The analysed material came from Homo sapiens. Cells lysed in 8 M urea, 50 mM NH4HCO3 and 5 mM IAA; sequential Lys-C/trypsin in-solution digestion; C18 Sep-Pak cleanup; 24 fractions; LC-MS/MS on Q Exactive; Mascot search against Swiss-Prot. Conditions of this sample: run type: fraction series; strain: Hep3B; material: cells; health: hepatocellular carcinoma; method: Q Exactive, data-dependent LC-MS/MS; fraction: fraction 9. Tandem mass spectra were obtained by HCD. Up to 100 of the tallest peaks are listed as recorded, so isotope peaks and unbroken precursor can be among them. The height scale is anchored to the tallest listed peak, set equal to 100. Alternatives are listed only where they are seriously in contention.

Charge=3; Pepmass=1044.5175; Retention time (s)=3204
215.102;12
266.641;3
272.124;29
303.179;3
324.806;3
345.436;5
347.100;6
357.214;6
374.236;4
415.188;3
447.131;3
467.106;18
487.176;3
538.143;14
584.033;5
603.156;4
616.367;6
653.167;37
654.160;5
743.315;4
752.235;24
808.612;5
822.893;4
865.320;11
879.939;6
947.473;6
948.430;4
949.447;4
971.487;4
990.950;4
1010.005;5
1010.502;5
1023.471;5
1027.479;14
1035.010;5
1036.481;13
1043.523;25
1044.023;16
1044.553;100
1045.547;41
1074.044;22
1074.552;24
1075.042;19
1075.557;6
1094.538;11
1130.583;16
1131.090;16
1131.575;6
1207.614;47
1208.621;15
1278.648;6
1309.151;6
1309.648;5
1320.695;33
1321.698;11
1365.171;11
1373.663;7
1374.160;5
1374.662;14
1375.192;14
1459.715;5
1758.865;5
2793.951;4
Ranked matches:
#1 DVGIEDNQLGAFLTKNHAIFSEDLENLK as its M+1 isotope: very likely
Mods: none
Intensity explained: 38%
Bonds covered: 14 of 27
From protein: Transcription termination factor 3, mitochondrial (MTERF3, Q96E29)
Species: Homo sapiens
Neutral mass: 3130.531 Da (M+1 peak)
Marked peaks: 215.102 is b2; 272.124 is b3; 357.214 is y3-17; 374.236 is y3; 487.176 is int. EDNQ; 616.367 is y5; 743.315 is b7; 879.939 is y15^2; 947.473 is y8; 1010.005 is b19-18^2; 1010.502 is b19-18^2 isotope; 1023.471 is b10-18; 1074.044 is y19^2; 1074.552 is y19^2 isotope; 1094.538 is y9; 1130.583 is y20^2; 1131.090 is y20^2 isotope; 1207.614 is y10; 1208.621 is y10 isotope; 1278.648 is y11; 1309.151 is y23^2; 1309.648 is y23^2 isotope; 1365.171 is y24-17^2; 1373.663 is y24^2; 1374.160 is y24^2 isotope; 1374.662 is y24^2 2nd isotope; 1758.865 is y15